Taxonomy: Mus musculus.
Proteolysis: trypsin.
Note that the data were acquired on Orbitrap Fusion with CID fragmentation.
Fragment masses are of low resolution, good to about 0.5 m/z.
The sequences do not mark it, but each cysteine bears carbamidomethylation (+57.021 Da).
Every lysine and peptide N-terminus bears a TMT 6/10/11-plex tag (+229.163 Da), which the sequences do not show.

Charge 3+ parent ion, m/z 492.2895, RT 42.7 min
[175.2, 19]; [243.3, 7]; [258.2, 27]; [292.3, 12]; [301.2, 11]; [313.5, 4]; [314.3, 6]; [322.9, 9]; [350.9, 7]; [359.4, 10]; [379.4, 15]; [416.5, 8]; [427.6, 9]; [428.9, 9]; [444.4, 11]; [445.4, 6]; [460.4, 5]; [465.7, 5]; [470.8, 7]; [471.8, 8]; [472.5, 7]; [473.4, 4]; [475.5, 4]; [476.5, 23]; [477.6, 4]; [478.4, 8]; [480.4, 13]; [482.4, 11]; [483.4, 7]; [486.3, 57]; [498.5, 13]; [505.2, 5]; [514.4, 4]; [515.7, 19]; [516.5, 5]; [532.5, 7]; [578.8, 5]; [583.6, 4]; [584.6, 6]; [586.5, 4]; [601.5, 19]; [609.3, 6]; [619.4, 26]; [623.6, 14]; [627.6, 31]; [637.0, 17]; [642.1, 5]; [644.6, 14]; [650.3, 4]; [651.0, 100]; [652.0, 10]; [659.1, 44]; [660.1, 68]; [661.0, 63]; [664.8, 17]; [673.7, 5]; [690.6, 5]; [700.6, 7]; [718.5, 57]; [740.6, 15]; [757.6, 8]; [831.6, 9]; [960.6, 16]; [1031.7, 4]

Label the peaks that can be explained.
175.2 -> y1, 444.4 -> y3, 644.6 -> y5, 322.9 -> y5++, 757.6 -> y6, 379.4 -> y6++, 428.9 -> y7++, 445.4 -> b2, 619.4 -> b4, 718.5 -> b5, 831.6 -> b6, 416.5 -> b6++, 960.6 -> b7, 1031.7 -> b8, 651.0 -> b10++, 498.5 -> y4-NH3, 740.6 -> y6-NH3, 514.4 -> b3-H2O, 700.6 -> b5-H2O, 350.9 -> b5-H2O++, 642.1 -> b10-H2O++, 486.3 -> precursor-H2O+++

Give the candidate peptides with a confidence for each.
SQSSVLEAIRR
P(correct): 0.99

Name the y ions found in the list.
y1, y3, y5, y6 and y7.

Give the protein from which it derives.
Collagen alpha-3(VI) chain (Col6a3, E9PWQ3), residues 1492 to 1502.

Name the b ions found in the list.
b2, b4, b5, b6, b7, b8 and b10.

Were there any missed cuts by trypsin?
1, on the C-terminal side of R10.